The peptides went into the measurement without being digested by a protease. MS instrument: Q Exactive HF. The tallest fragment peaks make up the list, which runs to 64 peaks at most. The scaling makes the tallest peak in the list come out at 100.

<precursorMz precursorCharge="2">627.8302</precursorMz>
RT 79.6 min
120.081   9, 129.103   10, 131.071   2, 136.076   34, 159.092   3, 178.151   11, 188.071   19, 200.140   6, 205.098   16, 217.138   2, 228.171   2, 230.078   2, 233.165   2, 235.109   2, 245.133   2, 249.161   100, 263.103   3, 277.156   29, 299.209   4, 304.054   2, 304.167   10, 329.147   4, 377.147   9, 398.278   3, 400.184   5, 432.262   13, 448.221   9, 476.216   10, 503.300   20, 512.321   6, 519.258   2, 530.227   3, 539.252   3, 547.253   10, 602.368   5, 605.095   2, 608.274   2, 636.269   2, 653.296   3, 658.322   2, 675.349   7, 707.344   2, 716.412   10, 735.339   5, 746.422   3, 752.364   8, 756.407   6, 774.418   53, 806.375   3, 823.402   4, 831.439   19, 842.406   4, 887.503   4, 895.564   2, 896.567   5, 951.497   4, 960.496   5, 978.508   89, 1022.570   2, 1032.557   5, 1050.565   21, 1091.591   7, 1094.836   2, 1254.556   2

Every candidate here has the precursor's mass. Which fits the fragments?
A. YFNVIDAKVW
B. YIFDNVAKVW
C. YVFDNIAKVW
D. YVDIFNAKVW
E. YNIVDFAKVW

B

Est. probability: 0.99
Matched peaks:
205.098  y1
304.167  y2
432.262  y3
503.300  y4
602.368  y5
716.412  y6
831.439  y7
978.508  y8
1091.591  y9
277.156  b2
539.252  b4
653.296  b5
752.364  b6
823.402  b7
951.497  b8
1050.565  b9
960.496  y8-H2O
636.269  b5-NH3
735.339  b6-NH3
806.375  b7-NH3
1032.557  b9-H2O
249.161  a2
1022.570  a9
200.140  int(AK)
228.171  int(KV)
230.078  int(DN)
235.109  int(FD-CO)
263.103  int(FD)
299.209  int(VAK)
329.147  int(DNV)
377.147  int(FDN)
398.278  int(VAKV)
400.184  int(DNVA)
476.216  int(FDNV)
120.081  imm F
136.076  imm Y
159.092  imm W